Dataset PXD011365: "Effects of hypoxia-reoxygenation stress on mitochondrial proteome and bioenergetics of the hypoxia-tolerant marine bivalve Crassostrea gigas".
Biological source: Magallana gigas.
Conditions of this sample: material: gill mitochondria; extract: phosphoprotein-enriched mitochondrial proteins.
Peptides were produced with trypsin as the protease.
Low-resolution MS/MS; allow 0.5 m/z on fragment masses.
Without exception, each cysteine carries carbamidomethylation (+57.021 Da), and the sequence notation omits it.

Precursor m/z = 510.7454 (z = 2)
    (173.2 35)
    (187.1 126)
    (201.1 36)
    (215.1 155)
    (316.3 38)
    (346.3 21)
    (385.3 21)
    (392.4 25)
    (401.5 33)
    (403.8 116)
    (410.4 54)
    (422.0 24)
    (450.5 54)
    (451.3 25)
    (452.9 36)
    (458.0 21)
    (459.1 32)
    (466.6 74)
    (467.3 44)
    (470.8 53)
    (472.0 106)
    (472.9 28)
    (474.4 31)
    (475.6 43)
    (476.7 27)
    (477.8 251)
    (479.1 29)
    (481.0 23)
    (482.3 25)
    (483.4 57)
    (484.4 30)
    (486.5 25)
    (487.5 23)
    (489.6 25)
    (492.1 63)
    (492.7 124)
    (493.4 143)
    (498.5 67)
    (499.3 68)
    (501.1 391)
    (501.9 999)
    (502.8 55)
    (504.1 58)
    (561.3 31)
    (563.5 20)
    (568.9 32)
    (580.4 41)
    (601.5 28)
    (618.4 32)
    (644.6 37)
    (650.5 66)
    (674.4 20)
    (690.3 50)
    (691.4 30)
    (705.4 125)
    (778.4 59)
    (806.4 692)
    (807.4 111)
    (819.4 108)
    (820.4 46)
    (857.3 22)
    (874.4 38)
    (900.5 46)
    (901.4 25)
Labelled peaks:
precursor-H2O++	501.9
y7+	806.4
b2+	215.1
a2+	187.1
y6+	705.4
y7++	403.8
y7+ M+1	807.4
b8+	874.4
b3+	316.3
b8-NH3+	857.3
Rank 1: DVTSNEEVK
Posterior probability: 0.99
Share of listed intensity explained: 45%
Protein's organism: Magallana gigas
Order taken from the database: D1-V2, S4-V8